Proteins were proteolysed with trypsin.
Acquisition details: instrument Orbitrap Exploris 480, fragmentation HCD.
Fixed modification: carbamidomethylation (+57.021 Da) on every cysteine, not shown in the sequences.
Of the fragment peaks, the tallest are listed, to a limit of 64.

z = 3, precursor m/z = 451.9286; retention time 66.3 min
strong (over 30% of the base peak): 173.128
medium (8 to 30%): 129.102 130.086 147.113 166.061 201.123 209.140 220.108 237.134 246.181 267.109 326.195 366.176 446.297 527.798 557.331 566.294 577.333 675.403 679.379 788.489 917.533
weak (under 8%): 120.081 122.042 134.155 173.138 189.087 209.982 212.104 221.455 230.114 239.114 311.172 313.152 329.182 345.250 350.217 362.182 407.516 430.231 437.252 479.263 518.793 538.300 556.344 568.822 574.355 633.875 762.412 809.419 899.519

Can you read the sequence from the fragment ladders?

At charge 3+, a precursor m/z of 451.9286 gives a neutral mass of 1352.764 Da.

y series, reading in from the C-terminus, initial value water plus a proton (19.018):
y1 147.113: +128.095 = K
y2 246.181: +99.068 = V
y3 345.250: +99.069 = V
y4 446.297: +101.047 = T
y5 574.355: +128.058 = Q
y6 675.403: +101.048 = T
y7 788.489: +113.086 = L/I
y8 917.533: +129.044 = E
How far from the last y ion to MH+? 436.24 = a stretch of undetermined residues

From the N-terminus, the b series, with one proton (1.007) as its origin:
b2 201.123: +200.116 = maybe L/I + S, or T + V; order not shown
b4 437.252: +236.129 = maybe H + V; order not shown
b5 566.294: +129.042 = E
b6 679.379: +113.085 = L/I

That gives {200.116}{236.129}ELTQTVVK; these steps do not settle the rest. Mass does not tell L from I, so L stands for either.

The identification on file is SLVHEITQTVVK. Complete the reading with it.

200.116: SL, 200.116 by calculation
236.129: VH, 236.127 by calculation
Its calculated mass is 1352.766 Da, and the precursor gives 1352.764.

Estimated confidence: near certain
Fragment assignments:
129.102	y1-H2O
130.086	y1-NH3
147.113	y1
173.128	y3^2+
201.123	b2
209.140	internal-VH-CO
212.104	internal-TQ-H2O
230.114	internal-TQ
237.134	internal-VH
239.114	internal-HE-CO
246.181	y2
267.109	internal-HE
311.172	internal-QTV-H2O
329.182	internal-QTV
345.250	y3
350.217	internal-LVH
366.176	internal-VHE
430.231	internal-TQTV
437.252	b4
446.297	y4
479.263	internal-LVHE
518.793	y9-H2O^2+
527.798	y9^2+
538.300	a5
556.344	y5-H2O
557.331	y5-NH3
566.294	b5
568.822	y10-NH3^2+
574.355	y5
577.333	y10^2+
633.875	y11^2+
675.403	y6
679.379	b6
762.412	b7-H2O
788.489	y7
899.519	y8-H2O
917.533	y8